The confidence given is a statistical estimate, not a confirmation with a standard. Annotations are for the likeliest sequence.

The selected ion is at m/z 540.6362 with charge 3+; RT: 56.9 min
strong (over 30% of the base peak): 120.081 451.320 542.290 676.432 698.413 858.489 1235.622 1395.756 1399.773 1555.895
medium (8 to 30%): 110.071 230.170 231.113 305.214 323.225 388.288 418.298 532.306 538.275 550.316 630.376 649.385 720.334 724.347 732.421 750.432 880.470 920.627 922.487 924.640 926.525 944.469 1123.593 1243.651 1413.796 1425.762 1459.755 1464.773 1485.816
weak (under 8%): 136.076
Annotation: no assignments
Rank 1: none found

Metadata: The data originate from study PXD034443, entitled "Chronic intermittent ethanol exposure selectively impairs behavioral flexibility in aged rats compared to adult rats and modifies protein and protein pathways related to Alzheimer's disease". Organism(s): Rattus norvegicus. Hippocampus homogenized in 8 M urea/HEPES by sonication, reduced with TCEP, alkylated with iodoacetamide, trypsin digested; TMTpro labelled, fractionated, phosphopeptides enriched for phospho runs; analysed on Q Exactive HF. Conditions of this sample: material: hippocampus; time: aged (70 weeks old at start); tmt mix: ethanol gavage and water gavage rats; fraction: 24. Protein digestion was performed with trypsin. The instrument was Q Exactive HF.